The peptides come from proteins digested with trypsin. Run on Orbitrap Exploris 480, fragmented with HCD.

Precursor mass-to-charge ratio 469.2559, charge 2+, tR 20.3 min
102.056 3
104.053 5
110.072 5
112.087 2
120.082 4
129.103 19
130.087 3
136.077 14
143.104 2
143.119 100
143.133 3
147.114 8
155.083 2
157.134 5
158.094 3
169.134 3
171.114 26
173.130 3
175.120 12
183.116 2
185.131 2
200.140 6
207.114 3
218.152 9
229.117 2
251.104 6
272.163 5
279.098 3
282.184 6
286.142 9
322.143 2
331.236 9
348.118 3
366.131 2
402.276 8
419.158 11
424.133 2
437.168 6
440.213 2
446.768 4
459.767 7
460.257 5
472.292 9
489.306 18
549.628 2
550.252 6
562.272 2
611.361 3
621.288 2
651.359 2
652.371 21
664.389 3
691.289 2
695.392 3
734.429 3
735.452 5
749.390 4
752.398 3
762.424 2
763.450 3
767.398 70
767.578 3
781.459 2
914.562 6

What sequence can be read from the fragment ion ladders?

Precursor (2+) at m/z 469.2559: neutral mass 936.497 Da.

Beginning at water plus a proton (19.018), read the y ions from the C-terminus:
y1 147.114: +128.096 = K
y2 218.152: +71.038 = A
y3 331.236: +113.084 = L/I
y4 402.276: +71.040 = A
y5 489.306: +87.030 = S
y6 652.371: +163.065 = Y
y7 767.398: +115.027 = D
MH+ - last y ion: 170.11 = a gap that could be A + V, or G + L/I

b ladder as read from the N-terminus, with a proton (1.007) as the base:
b2 171.114: +170.107 = a gap that could be A + V, or G + L/I
b3 286.142: +115.028 = D

Partial sequence: [gap 170.107]DYSALAK. Mass does not tell L from I, so L stands for either.

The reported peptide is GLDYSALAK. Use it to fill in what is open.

170.107: GL, 170.106 by calculation
Total: 936.492 Da calculated, 936.497 Da from the precursor.

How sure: confident, 99%
Fragment assignments: {"129.103": "y1-H2O", "130.087": "y1-NH3", "136.077": "Y immonium", "143.119": "a2", "147.114": "y1", "157.134": "AL-CO internal", "171.114": "b2", "185.131": "AL internal", "200.140": "y2-H2O", "218.152": "y2", "251.104": "YS internal", "272.163": "SAL internal", "279.098": "DY internal", "286.142": "b3", "322.143": "YSA internal", "331.236": "y3", "366.131": "DYS internal", "402.276": "y4", "437.168": "DYSA internal", "489.306": "y5", "652.371": "y6", "749.390": "y7-H2O", "767.398": "y7"}